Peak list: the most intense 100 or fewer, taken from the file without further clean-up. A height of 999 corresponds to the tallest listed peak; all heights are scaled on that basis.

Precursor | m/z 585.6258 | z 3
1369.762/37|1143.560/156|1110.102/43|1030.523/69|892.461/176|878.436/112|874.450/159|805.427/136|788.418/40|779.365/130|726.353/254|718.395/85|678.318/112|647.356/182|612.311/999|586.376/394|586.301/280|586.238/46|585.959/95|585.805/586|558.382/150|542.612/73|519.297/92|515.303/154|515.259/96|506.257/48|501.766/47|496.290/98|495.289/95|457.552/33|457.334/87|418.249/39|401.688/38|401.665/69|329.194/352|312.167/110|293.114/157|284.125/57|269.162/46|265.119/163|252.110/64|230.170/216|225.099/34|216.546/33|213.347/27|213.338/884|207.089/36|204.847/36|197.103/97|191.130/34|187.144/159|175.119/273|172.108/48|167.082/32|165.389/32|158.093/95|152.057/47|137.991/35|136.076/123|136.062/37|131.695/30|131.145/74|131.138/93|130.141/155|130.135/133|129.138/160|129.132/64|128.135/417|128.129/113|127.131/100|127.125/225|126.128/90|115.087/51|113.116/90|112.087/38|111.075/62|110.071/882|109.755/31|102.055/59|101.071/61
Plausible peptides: {"[TMT6plex]-STTQASSHNPGEPGR": 0.99}
Modified residues: a TMT 6/10/11-plex tag on the N-terminus; Monoisotopic mass: 1753.8546 Da; Cleavages seen: 11 of 14; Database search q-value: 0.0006; From protein: Specifically androgen-regulated gene protein (SARG, Q9BW04); Position in protein: 149-163
Peak annotations: immonium Q = 101.071; immonium E = 102.055; immonium H = 110.071; immonium H 13C = 111.075; immonium R-NH3 = 112.087; reporter ion = 126.128; reporter ion = 127.125; reporter ion = 127.131; reporter ion = 128.129; reporter ion = 128.135; reporter ion = 129.132; reporter ion = 129.138; reporter ion = 130.135; reporter ion = 130.141; reporter ion = 131.138; reporter ion = 131.145; y1-NH3 = 158.093; y1 = 175.119; SH-CO internal = 197.103; SH-H2O internal = 207.089; SH internal = 225.099; whole tag = 230.170; HN internal = 252.110; PGE internal = 284.125; y3-NH3 = 312.167; y3 = 329.194; b2 = 418.249; b8-H2O(2+) = 506.257; y5 = 515.259; b3 = 519.297; y6 = 612.311; b4 = 647.356; b5 = 718.395; y7 = 726.353; b6 = 805.427; b7-H2O = 874.450; b7 = 892.461; b9 = 1143.560

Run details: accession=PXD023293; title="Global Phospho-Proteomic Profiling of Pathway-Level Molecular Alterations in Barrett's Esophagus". Derived from Homo sapiens. Sample conditions: material: esophageal biopsy; multiplexed: Barrett's esophagus, paired adjacent normal and non-Barrett's control biopsies. The peptides come from proteins digested with trypsin. The data come from Q Exactive HF-X. Charge deconvolution was applied to those fragments whose charge was readable.